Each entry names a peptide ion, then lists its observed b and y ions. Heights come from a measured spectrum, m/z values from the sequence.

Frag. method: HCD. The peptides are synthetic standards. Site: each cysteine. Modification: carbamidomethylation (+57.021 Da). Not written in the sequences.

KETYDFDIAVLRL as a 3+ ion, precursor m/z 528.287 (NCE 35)
132.102 (3%) [y(1)] 250.681 (2%) [y(4)^2] 258.145 (3%) [b(2)] 286.200 (1%) [y(5)^2] 288.203 (10%) [y(2)]
319.145 (1%) [b(5)^2] 342.742 (1%) [y(6)^2] 359.193 (5%) [b(3)] 401.287 (36%) [y(3)] 450.193 (2%) [b(7)^2]
500.355 (57%) [y(4)] 522.256 (5%) [b(4)] 571.393 (100%) [y(5)] 637.283 (26%) [b(5)] 684.477 (15%) [y(6)]
726.380 (1%) [b(12)^2] 784.351 (8%) [b(6)] 799.504 (7%) [y(7)] 899.378 (57%) [b(7)] 1012.462 (7%) [b(8)]
1083.499 (2%) [b(9)]

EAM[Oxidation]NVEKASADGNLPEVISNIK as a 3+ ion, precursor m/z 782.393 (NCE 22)
147.113 (3%) [y(1)] 260.197 (1%) [y(2)] 348.122 (2%) [b(3)] 374.240 (2%) [y(3)] 450.263 (64%) [y(8)^2]
461.272 (8%) [y(4)] 506.806 (7%) [y(9)^2] 561.234 (5%) [b(5)] 574.356 (5%) [y(5)] 581.756 (1%) [b(11)^2]
610.267 (3%) [b(12)^2] 667.288 (24%) [b(13)^2] 673.424 (5%) [y(6)] 690.276 (3%) [b(6)] 723.830 (42%) [b(14)^2]
772.357 (2%) [b(15)^2] 802.467 (5%) [y(7)] 828.452 (1%) [y(16)^2] 886.412 (5%) [b(17)^2] 889.408 (2%) [b(8)]
892.973 (5%) [y(17)^2] 899.520 (100%) [y(8)] 942.954 (1%) [b(18)^2] 976.440 (2%) [b(9)] 986.470 (2%) [b(19)^2]
999.529 (2%) [y(19)^2] 1012.604 (3%) [y(9)] 1183.668 (1%) [y(11)] 1333.569 (4%) [b(13)] 1446.653 (8%) [b(14)]

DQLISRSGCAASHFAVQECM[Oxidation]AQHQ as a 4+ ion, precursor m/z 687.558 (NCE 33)
147.076 (74%) [y(1)] 244.093 (100%) [b(2)] 284.135 (34%) [y(2)] 357.177 (21%) [b(3)] 395.652 (5%) [y(6)^2]
412.194 (5%) [y(3)] 483.231 (12%) [y(4)] 557.293 (8%) [b(5)] 623.796 (13%) [b(12)^2] 630.266 (8%) [y(5)]
692.325 (7%) [b(13)^2] 765.860 (5%) [b(14)^2] 790.297 (7%) [y(6)] 797.684 (5%) [y(21)^3] 801.378 (18%) [b(15)^2]
835.379 (9%) [y(22)^3] 850.912 (9%) [b(16)^2] 914.942 (6%) [b(17)^2] 919.340 (6%) [y(7)] 1047.398 (4%) [y(8)]
1217.504 (4%) [y(10)]

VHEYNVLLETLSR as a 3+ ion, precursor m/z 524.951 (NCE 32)
175.119 (8%) [y(1)] 188.121 (1%) [y(3)^2] 237.135 (10%) [b(2)] 238.645 (1%) [y(4)^2] 262.151 (13%) [y(2)]
265.124 (1%) [b(4)^2] 303.166 (1%) [y(5)^2] 322.145 (7%) [b(5)^2] 359.708 (2%) [y(6)^2] 366.177 (11%) [b(3)]
371.680 (6%) [b(6)^2] 375.235 (14%) [y(3)] 416.250 (1%) [y(7)^2] 428.222 (3%) [b(7)^2] 476.283 (50%) [y(4)]
484.764 (1%) [b(8)^2] 529.241 (6%) [b(4)] 549.285 (1%) [b(9)^2] 599.809 (1%) [b(10)^2] 604.338 (1%) [y(10)^2]
605.325 (81%) [y(5)] 643.283 (59%) [b(5)] 718.409 (100%) [y(6)] 742.352 (91%) [b(6)] 831.493 (14%) [y(7)]
855.436 (21%) [b(7)] 930.562 (1%) [y(8)] 968.520 (2%) [b(8)] 1097.563 (1%) [b(9)]

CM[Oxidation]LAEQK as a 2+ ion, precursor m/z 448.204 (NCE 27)
147.113 (40%) [y(1)] 275.171 (39%) [y(2)] 308.073 (40%) [b(2)] 404.214 (13%) [y(3)] 421.157 (13%) [b(3)]
475.251 (49%) [y(4)] 492.194 (14%) [b(4)] 588.335 (100%) [y(5)] 621.237 (13%) [b(5)] 735.371 (10%) [y(6)]

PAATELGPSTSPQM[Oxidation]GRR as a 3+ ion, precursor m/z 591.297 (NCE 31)
169.097 (55%) [b(2)] 175.119 (9%) [y(1)] 240.134 (36%) [b(3)] 341.182 (8%) [b(4)] 470.225 (15%) [b(5)]
566.780 (22%) [y(10)^2] 595.291 (59%) [y(11)^2] 651.833 (42%) [y(12)^2] 716.354 (26%) [y(13)^2] 766.878 (52%) [y(14)^2]
802.396 (100%) [y(15)^2] 837.915 (59%) [y(16)^2]

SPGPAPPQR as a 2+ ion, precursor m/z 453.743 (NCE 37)
175.119 (49%) [y(1)] 185.092 (37%) [b(2)] 284.664 (62%) [y(5)^2] 361.701 (82%) [y(7)^2] 400.230 (53%) [y(3)]
568.320 (65%) [y(5)] 722.394 (100%) [y(7)]

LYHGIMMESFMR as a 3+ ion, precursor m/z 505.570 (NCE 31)
175.119 (28%) [y(1)] 277.155 (6%) [b(2)] 306.159 (22%) [y(2)] 414.214 (7%) [b(3)] 453.228 (27%) [y(3)]
471.235 (17%) [b(4)] 488.225 (2%) [b(8)^2] 540.260 (100%) [y(4)] 584.319 (34%) [b(5)] 669.302 (80%) [y(5)]
715.360 (47%) [b(6)] 800.343 (31%) [y(6)] 846.400 (17%) [b(7)]

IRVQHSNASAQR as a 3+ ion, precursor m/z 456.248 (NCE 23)
175.119 (35%) [y(1)] 270.192 (21%) [b(2)] 317.693 (100%) [b(5)^2] 361.209 (94%) [b(6)^2] 367.183 (31%) [y(7)^2]
374.215 (33%) [y(3)] 418.230 (94%) [b(7)^2] 435.712 (30%) [y(8)^2] 453.749 (56%) [b(8)^2] 461.247 (77%) [y(4)]
497.319 (51%) [b(4)] 532.284 (61%) [y(5)] 549.276 (37%) [y(10)^2] 634.378 (23%) [b(5)] 646.327 (89%) [y(6)]
733.359 (99%) [y(7)]

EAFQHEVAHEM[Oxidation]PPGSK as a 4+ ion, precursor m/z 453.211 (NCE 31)
147.113 (31%) [y(1)] 201.087 (3%) [b(2)] 234.145 (17%) [y(2)] 243.140 (16%) [y(5)^2] 291.166 (23%) [y(3)]
381.179 (4%) [y(7)^2] 388.219 (48%) [y(4)] 445.543 (80%) [y(12)^3] 449.708 (26%) [y(8)^2] 476.214 (26%) [b(4)]
485.272 (87%) [y(5)] 488.230 (12%) [y(13)^3] 525.244 (5%) [b(9)^2] 526.233 (27%) [b(14)^3] 534.761 (22%) [y(10)^2]
537.252 (100%) [y(14)^3] 560.931 (25%) [y(15)^3] 599.282 (53%) [y(11)^2] 613.273 (3%) [b(5)] 632.307 (23%) [y(6)]
667.812 (86%) [y(12)^2] 761.350 (24%) [y(7)] 898.409 (5%) [y(8)] 969.446 (9%) [y(9)] 1068.514 (3%) [y(10)]

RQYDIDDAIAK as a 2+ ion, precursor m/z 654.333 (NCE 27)
147.113 (32%) [y(1)] 218.150 (67%) [y(2)] 285.167 (2%) [b(2)] 331.234 (11%) [y(3)] 402.271 (23%) [y(4)]
448.230 (1%) [b(3)] 453.701 (15%) [b(7)^2] 489.220 (12%) [b(8)^2] 517.298 (17%) [y(5)] 545.762 (7%) [b(9)^2]
563.257 (24%) [b(4)] 581.280 (2%) [b(10)^2] 632.325 (4%) [y(6)] 676.341 (8%) [b(5)] 745.409 (14%) [y(7)]
791.368 (27%) [b(6)] 860.436 (1%) [y(8)] 906.395 (62%) [b(7)] 977.432 (100%) [b(8)] 1023.499 (2%) [y(9)]
1090.516 (77%) [b(9)] 1151.558 (4%) [y(10)] 1161.553 (43%) [b(10)]

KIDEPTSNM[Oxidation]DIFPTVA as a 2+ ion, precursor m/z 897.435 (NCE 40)
189.123 (77%) [y(2)] 242.186 (12%) [b(2)] 290.171 (23%) [y(3)] 357.213 (34%) [b(3)] 387.224 (100%) [y(4)]
486.256 (75%) [b(4)] 516.737 (16%) [b(9)^2] 534.292 (15%) [y(5)] 574.250 (6%) [b(10)^2] 583.309 (11%) [b(5)]
684.356 (35%) [b(6)] 771.388 (26%) [b(7)] 885.431 (29%) [b(8)] 1147.494 (68%) [b(10)] 1260.578 (19%) [b(11)]